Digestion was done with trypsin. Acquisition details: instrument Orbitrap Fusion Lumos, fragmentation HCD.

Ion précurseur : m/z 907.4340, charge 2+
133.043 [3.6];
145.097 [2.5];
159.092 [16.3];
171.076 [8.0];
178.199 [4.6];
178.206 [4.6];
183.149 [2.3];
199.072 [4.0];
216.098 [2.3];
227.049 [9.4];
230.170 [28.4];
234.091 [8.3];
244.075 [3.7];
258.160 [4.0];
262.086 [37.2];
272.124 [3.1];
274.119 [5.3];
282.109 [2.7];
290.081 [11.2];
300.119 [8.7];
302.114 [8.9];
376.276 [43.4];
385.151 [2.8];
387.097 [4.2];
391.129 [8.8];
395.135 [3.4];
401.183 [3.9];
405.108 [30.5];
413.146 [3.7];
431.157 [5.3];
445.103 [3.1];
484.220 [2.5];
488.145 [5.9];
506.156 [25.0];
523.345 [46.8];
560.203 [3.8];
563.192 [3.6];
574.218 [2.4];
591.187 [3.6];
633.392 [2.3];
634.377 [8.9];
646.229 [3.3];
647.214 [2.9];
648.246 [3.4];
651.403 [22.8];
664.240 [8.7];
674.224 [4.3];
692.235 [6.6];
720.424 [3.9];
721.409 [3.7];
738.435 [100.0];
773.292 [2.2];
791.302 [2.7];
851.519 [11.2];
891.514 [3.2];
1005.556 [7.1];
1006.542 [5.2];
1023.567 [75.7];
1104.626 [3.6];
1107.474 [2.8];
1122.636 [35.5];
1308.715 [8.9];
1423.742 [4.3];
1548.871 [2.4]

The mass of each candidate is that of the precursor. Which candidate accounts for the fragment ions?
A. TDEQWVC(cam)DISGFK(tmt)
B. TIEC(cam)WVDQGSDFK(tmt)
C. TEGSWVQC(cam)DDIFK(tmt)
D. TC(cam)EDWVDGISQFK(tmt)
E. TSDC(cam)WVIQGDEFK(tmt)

TC(cam)EDWVDGISQFK(tmt), option D. Matched b and y ion counts: 2 for A, 2 for B, 2 for C, 14 for D and 2 for E.

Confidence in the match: 0.99
Fragment matches: imm(C(cam)) 133.043; imm(W) 159.092; internal-SQ 216.098; intact tag 230.170; a2 234.091; b2-H2O 244.075; b2 262.086; internal-VDG 272.124; internal-DW-CO 274.119; internal-C(cam)E 290.081; internal-DW 302.114; y1 376.276; internal-C(cam)ED-H2O 387.097; b3 391.129; internal-DWV 401.183; internal-C(cam)ED 405.108; internal-EDW-H2O 413.146; internal-EDW 431.157; b4-H2O 488.145; b4 506.156; y2 523.345; internal-C(cam)EDW 591.187; y3-H2O 633.392; y3-NH3 634.377; y3 651.403; a5 664.240; b5-H2O 674.224; b5 692.235; y4-H2O 720.424; y4-NH3 721.409; y4 738.435; b6-H2O 773.292; b6 791.302; y5 851.519; y6-NH3 891.514; y7-H2O 1005.556; y7-NH3 1006.542; y7 1023.567; y8-H2O 1104.626; y8 1122.636; y9 1308.715; y10 1423.742